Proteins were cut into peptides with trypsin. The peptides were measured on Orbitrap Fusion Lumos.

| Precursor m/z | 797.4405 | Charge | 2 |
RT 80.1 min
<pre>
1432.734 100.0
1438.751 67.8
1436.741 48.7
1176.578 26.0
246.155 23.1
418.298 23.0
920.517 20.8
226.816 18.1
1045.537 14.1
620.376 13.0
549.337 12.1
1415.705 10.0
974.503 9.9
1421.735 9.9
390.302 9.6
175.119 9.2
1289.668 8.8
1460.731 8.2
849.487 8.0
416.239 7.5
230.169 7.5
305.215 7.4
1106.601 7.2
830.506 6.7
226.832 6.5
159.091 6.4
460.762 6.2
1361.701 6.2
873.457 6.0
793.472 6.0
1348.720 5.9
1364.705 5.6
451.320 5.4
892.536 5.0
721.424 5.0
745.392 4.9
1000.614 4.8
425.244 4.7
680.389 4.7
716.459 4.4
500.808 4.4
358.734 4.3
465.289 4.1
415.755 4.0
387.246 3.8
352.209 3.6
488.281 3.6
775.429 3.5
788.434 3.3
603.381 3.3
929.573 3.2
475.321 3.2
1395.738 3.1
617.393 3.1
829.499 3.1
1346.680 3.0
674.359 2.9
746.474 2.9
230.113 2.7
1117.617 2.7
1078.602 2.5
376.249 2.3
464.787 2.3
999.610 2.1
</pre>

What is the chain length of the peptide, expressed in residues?
11 residues.

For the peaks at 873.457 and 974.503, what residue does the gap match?
Gap: 101.046 | Match: threonine (T) | Residue mass: 101.048

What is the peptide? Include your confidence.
{"(tmtpro)-LMATQAWLEAR": "near certain"}

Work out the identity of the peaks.
175.12 [y1+], 246.16 [y2+], 488.28 [y4+], 674.36 [y5+], 745.39 [y6+], 873.46 [y7+], 974.50 [y8+], 1045.54 [y9+], 1176.58 [y10+], 418.30 [b1+], 549.34 [b2+], 620.38 [b3+], 721.42 [b4+], 849.49 [b5+], 920.52 [b6+], 1106.60 [b7+], 1348.72 [b9+], 390.30 [a1+], 1078.60 [a7+], 788.43 [precursor-H2O++], 159.09 [immonium W], 305.22 [whole tag]

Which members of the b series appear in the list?
b1, b2, b3, b4, b5, b6, b7 and b9.

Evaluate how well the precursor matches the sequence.
The calculated value is m/z 797.4407, and the resulting error is -0.3 ppm.

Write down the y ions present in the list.
y1, y2, y4, y5, y6, y7, y8, y9 and y10.